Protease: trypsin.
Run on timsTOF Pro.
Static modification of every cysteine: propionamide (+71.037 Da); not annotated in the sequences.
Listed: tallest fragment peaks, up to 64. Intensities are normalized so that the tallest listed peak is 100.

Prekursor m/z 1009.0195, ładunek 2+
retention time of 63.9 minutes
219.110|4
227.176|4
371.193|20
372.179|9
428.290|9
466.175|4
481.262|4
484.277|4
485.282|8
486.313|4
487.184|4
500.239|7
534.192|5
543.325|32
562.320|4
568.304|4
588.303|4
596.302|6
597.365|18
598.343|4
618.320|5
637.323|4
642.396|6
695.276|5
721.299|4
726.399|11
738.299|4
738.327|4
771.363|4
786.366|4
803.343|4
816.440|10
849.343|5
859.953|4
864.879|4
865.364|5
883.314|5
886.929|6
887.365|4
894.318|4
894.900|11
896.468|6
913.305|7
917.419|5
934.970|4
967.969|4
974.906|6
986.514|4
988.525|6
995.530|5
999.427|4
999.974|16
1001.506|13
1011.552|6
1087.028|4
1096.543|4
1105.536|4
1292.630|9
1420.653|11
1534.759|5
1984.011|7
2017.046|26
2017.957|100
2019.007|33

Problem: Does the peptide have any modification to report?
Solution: No modifications to list.

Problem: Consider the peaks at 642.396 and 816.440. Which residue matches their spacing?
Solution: Taking the difference yields 174.044, in agreement with cysteine (C) with propionamide, residue mass 174.046.

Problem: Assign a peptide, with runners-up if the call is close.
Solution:
#1 ILQEIESTDTACVGPTLR: almost certain, 99%

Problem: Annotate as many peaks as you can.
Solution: y5 at 543.33 | int LQE at 371.19 | b5 at 597.37 | b6 at 726.40 | y13 at 1420.65 | y7 at 816.44 | int EIE at 372.18 | int QEIE at 500.24 | y6 at 642.40 | y9 at 988.53 | y16-H2O++ at 886.93 | b8-H2O at 896.47 | b2 at 227.18 | y12-H2O++ at 637.32 | b4 at 484.28

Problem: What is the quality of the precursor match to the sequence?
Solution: The calculated value is m/z 1009.0172, and the resulting error is +2.3 ppm.

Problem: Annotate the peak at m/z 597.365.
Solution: m/z 597.365 represents b5, namely the first 5 residues (ILQEI), charge 1+.

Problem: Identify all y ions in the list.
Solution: y5, y6, y7, y9 and y13.

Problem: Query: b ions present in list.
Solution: b2, b4, b5 and b6.